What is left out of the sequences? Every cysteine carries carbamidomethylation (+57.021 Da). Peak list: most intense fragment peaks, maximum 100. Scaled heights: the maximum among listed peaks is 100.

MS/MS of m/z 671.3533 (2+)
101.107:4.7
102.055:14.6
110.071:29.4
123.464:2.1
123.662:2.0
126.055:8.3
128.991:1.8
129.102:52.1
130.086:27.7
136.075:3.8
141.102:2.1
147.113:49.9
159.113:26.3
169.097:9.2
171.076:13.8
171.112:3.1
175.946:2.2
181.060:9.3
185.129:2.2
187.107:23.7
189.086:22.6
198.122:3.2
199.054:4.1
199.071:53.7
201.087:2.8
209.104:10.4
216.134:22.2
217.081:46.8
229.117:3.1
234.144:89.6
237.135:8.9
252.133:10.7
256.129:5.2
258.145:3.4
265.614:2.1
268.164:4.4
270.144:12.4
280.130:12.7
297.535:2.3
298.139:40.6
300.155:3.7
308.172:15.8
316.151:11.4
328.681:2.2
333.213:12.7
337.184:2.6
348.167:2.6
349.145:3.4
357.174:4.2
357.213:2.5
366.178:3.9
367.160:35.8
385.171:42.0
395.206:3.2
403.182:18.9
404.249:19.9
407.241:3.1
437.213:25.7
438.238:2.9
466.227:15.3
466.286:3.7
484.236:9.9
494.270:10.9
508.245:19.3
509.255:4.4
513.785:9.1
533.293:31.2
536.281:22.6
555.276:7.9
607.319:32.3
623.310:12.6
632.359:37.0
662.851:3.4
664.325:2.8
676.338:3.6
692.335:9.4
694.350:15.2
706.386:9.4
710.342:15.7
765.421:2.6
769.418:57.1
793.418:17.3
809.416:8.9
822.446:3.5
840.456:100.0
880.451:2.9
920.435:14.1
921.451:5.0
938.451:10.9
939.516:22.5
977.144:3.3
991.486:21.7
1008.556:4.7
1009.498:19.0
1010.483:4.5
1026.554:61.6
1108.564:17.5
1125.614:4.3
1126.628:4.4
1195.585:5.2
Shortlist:
1. ESVSVAHVEAVSK, 0.99
Chemical formula: C57H96N16O21 | Calculated mass: 1340.6936 Da | Intensity explained: 77% | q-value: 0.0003 | Source protein: Large ribosomal subunit protein uL10 (rplJ, P56036) | Organism: Helicobacter pylori | Precursor neutral mass: 1340.692 Da | Stretches of unproven order: E1-S2
Explained peaks:
* 840.456 = y8
* 234.144 = y2
* 1026.554 = y10
* 769.418 = y7
* 199.071 = b2-H2O
* 129.102 = y1-H2O
* 147.113 = y1
* 217.081 = b2
* 385.171 = b4-H2O
* 298.139 = b3-H2O
* 632.359 = y6
* 533.293 = y5
* 110.071 = imm. H
* 130.086 = y1-NH3
* 159.113 = int. SV-CO
* 437.213 = int. AHVE
* 187.107 = int. SV
* 189.086 = a2
* 939.516 = y9
* 216.134 = y2-H2O
* 991.486 = b10-H2O
* 404.249 = y4
* 1009.498 = b10
* 403.182 = b4
* 1108.564 = b11
* 308.172 = y6-NH3^2
* 710.342 = b7
* 102.055 = a1
* 920.435 = b9-H2O
* 333.213 = y3
* 316.151 = b3
* 938.451 = b9
* 209.104 = int. AH
* 484.236 = b5-H2O
* 692.335 = b7-H2O
* 169.097 = int. SV-H2O
* 513.785 = y10^2
* 237.135 = int. HV
* 809.416 = b8
* 555.276 = b6-H2O
* 1195.585 = b12
* 101.107 = imm. K
* 1008.556 = y10-H2O
* 1125.614 = y11
* 366.178 = int. HVE
* 300.155 = int. VEA
* 822.446 = y8-H2O
* 258.145 = int. SVA
* 395.206 = int. SVAH
* 407.241 = int. VAHV
* 171.112 = int. VA
* 229.117 = int. VE
* 201.087 = int. EA
* 348.167 = int. HVE-H2O
* 357.213 = int. VSVA

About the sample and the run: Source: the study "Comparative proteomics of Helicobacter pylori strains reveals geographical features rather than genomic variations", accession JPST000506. The enzyme used for digestion was trypsin.